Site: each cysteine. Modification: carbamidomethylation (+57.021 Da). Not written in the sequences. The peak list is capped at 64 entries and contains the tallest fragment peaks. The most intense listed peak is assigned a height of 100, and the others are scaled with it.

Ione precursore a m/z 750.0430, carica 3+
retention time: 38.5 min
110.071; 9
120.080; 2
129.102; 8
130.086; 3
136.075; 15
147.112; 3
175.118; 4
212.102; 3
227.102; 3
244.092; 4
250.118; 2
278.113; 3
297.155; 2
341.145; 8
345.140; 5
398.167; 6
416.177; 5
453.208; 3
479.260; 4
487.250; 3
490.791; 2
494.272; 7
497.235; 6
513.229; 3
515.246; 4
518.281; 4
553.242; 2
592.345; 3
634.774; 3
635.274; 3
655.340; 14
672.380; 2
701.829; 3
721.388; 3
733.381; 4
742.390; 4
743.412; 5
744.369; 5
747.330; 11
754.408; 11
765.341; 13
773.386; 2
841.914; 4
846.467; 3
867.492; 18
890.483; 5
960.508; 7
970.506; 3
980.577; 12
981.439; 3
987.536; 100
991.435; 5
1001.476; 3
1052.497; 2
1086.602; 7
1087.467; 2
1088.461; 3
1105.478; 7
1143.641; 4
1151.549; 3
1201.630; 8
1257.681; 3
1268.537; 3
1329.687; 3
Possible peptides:
1. EGTKDYAPENYIIVHELEK (confidence 99%)
Modifications: none | Calculated mass: 2247.1059 Da | Error: +0.6 ppm | Bond coverage: 9 of 18 | Measured neutral mass: 2247.107 Da | Cleavage: one end was not made by the enzyme
Peak assignments: immonium H = 110.071, y1-H2O = 129.102, y1-NH3 = 130.086, immonium Y = 136.075, y1 = 147.112, internal PEN = 341.145, internal IVHE = 479.260, y8++ = 490.791, b5-H2O = 513.229, y4 = 518.281, b10++ = 553.242, b11++ = 634.774, b11++ isotope = 635.274, y5 = 655.340, y12-H2O++ = 733.381, y12++ = 742.390, prec-NH3+++ = 744.369, b7-H2O = 747.330, y6 = 754.408, b7 = 765.341, y7 = 867.492, y8 = 980.577, b9 = 991.435, b10-H2O = 1087.467, b10-NH3 = 1088.461, b10 = 1105.478, y9 = 1143.641, y10 = 1257.681, b11 = 1268.537

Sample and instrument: Sample origin: Prevotella intermedia ATCC 25611 = DSM 20706. Recorded for this sample: strain: ATCC 25611. Digestion protease: trypsin. Which instrument? Orbitrap Fusion Lumos.